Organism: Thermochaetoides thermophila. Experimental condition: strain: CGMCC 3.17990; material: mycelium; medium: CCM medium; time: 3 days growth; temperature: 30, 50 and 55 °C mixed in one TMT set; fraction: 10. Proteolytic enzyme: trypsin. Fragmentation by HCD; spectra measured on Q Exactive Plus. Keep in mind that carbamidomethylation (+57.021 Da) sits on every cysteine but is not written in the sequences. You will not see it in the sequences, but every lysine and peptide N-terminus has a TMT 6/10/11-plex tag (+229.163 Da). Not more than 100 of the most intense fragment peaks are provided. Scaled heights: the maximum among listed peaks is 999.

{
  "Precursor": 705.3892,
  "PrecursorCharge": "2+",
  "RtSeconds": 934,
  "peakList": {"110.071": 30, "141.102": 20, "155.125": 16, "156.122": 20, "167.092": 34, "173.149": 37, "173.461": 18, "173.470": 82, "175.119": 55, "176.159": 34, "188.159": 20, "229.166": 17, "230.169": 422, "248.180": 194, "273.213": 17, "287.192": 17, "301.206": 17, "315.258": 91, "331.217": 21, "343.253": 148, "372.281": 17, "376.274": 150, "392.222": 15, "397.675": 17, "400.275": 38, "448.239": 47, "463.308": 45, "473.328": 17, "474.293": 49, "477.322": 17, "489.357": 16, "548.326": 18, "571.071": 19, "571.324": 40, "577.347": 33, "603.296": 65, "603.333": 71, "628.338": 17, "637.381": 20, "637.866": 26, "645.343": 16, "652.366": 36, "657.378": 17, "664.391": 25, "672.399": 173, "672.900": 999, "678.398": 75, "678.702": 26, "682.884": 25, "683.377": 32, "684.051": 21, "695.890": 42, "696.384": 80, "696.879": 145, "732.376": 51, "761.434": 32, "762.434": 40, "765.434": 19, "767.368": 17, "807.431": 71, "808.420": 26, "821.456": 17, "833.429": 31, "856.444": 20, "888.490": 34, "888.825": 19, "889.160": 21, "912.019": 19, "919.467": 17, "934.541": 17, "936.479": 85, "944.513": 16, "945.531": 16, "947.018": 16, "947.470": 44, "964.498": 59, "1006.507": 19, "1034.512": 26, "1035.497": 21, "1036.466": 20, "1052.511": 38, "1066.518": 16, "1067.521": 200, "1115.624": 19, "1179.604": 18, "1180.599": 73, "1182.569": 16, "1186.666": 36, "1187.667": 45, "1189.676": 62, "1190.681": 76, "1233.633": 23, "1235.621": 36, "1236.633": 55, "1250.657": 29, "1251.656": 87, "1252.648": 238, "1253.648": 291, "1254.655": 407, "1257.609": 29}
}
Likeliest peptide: IMEETNSK [near certain, 99%]
Modified residues: only the fixed ones
Monoisotopic mass: 1408.7638 Da
Matched intensity: 29%
Cleavages seen: 7 of 7
Measured neutral mass: 1408.764 Da
Fragment ions:
230.169  cleaved tag
315.258  a1
343.253  b1
376.274  y1
463.308  y2
474.293  b2
577.347  y3
603.333  b3
678.398  y4
696.384  p-H2O++
696.879  p-NH3++
732.376  b4
807.431  y5
833.429  b5
919.467  y6-NH3
936.479  y6
947.470  b6
1006.507  a7
1034.512  b7
1067.521  y7